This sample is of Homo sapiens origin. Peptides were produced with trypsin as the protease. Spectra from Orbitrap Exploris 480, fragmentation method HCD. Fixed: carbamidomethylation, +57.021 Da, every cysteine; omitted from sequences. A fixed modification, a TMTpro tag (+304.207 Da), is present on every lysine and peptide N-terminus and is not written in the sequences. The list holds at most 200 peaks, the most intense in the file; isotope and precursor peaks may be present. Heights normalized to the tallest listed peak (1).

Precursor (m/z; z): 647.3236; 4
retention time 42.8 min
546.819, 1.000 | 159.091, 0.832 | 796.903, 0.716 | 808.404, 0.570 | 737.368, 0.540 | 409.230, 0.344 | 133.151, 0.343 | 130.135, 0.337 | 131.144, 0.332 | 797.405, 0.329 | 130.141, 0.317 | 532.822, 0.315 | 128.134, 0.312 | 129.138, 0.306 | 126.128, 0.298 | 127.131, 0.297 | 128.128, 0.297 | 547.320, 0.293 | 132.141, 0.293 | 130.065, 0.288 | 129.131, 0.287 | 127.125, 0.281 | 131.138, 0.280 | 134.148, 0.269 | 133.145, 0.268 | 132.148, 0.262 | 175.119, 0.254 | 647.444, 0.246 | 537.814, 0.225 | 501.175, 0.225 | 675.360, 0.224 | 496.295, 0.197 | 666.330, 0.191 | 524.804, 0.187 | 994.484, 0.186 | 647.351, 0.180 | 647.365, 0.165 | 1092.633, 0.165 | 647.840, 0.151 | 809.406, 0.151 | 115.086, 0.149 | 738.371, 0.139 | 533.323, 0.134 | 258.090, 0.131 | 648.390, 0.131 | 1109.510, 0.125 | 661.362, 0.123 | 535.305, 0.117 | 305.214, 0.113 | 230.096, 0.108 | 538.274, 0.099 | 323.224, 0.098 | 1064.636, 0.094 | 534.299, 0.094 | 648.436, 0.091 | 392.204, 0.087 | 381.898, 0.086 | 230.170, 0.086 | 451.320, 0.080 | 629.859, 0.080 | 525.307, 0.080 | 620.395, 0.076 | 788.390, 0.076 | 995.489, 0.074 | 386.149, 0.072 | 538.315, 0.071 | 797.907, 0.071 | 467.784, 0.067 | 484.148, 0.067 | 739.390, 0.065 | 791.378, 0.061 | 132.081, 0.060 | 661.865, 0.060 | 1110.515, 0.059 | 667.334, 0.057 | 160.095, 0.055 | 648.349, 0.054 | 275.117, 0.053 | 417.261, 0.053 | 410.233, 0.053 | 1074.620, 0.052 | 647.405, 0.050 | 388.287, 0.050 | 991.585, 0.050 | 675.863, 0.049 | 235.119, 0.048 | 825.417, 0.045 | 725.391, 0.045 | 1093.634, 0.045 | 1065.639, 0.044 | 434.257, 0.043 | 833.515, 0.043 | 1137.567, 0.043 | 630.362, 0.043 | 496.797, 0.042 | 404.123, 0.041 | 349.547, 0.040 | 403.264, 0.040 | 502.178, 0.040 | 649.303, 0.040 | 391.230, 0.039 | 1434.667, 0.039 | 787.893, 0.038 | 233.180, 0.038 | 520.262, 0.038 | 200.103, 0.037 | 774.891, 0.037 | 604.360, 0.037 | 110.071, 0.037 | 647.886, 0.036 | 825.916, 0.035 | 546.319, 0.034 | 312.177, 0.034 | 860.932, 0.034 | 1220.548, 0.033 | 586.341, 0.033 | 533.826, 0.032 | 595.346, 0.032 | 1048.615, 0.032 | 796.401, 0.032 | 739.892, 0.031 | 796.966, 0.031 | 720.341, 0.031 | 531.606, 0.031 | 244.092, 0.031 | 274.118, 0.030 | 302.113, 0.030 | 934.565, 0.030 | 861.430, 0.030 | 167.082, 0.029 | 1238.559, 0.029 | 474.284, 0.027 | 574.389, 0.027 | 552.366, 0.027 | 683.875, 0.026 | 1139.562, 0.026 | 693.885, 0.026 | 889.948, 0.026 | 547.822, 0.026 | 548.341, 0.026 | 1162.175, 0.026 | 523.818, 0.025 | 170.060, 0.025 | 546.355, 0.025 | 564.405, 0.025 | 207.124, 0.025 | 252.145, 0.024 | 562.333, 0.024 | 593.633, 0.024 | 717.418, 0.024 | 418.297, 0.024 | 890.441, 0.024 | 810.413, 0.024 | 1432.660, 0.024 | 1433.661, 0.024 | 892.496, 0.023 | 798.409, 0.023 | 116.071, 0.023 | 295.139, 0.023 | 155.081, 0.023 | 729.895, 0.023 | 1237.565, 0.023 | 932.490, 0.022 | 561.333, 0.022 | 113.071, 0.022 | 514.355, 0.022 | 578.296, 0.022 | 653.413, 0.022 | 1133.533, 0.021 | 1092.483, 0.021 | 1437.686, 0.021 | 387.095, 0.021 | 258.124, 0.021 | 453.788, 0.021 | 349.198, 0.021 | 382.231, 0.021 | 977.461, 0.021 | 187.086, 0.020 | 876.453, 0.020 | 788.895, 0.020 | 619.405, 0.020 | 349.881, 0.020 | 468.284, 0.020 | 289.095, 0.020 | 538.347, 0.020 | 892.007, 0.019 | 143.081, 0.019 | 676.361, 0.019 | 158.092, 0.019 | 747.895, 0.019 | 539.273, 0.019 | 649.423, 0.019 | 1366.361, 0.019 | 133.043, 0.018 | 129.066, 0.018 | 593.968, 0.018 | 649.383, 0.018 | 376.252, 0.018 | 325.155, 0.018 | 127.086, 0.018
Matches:
* RATTVTGTPCQDWAAQEPHR (confidence 99%)
Chemical formula: C103[13C]7H173N33[15N]2O35S | Bonds covered: 15 of 19 | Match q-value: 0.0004 | Protein: Plasminogen (PLG, P00747) | Location: 493-512 | Measured neutral mass: 2585.265 Da | Stretches of unproven order: R1-V5
Peaks accounted for: imm(H) at 110.07, int(AA-CO) at 115.09, tag reporter at 126.13, tag reporter at 127.13, tag reporter at 127.13, tag reporter at 128.13, tag reporter at 128.13, tag reporter at 129.13, tag reporter at 129.14, tag reporter at 130.14, tag reporter at 130.14, tag reporter at 131.14, tag reporter at 131.14, tag reporter at 132.14, tag reporter at 132.15, imm(C(cam)) at 133.04, tag reporter at 133.15, tag reporter at 133.15, tag reporter at 134.15, int(AA) at 143.08, y1-NH3 at 158.09, imm(W) at 159.09, imm(W) iso1 at 160.10, y1 at 175.12, int(AQ) at 200.10, int(PH-CO) at 207.12, int(PC-CO) at 230.10, int(PH) at 235.12, int(QD) at 244.09, int(PC) at 258.09, int(WA) at 258.12, int(DW-CO) at 274.12, int(CQ) at 289.10, int(DW) at 302.11, cleaved tag at 305.21, y2 at 312.18, y5-NH3++ at 325.16, int(PCQ) at 386.15, y3-NH3 at 392.20, int(CQD) at 404.12, y3 at 409.23, y3 iso1 at 410.23, b5++ at 417.26, b6++ at 467.78, b6++ iso1 at 468.28, b7++ at 496.30, b7++ iso1 at 496.80, int(PCQD) at 501.18, int(PCQD) iso1 at 502.18, y4-H2O at 520.26, b8-H2O++ at 537.81, y4 at 538.27, b8-H2O++ iso1 at 538.32, y4 iso1 at 539.27, b8++ at 546.82, b8++ iso1 at 547.32, b8++ iso2 at 547.82, b9-H2O++ at 586.34, b9++ at 595.35, y5-NH3 at 649.30, y5 at 666.33, y5 iso1 at 667.33, b10++ at 675.36, b10++ iso1 at 675.86, b10++ iso2 at 676.36, b4-NH3 at 717.42, y6-NH3 at 720.34, y6 at 737.37, y6 iso1 at 738.37, b11++ at 739.39, b11++ iso1 at 739.89, b12-H2O++ at 787.89, b12-NH3++ at 788.39, b12-NH3++ iso1 at 788.90, y7-NH3 at 791.38, b12++ at 796.90, b12++ iso1 at 797.41, b12++ iso2 at 797.91, b12++ iso3 at 798.41, y7 at 808.40, y7 iso1 at 809.41, y7 iso2 at 810.41, b5 at 833.52, b13++ at 889.95, b6 at 934.57, b7 at 991.59, y8 at 994.48, y8 iso1 at 995.49, a8 at 1064.64, a8 iso1 at 1065.64, b8-H2O at 1074.62, y9-NH3 at 1092.48, b8 at 1092.63, b8 iso1 at 1093.63, y9 at 1109.51, y9 iso1 at 1110.52, y10-NH3 at 1220.55, y10 at 1237.57, y10 iso1 at 1238.56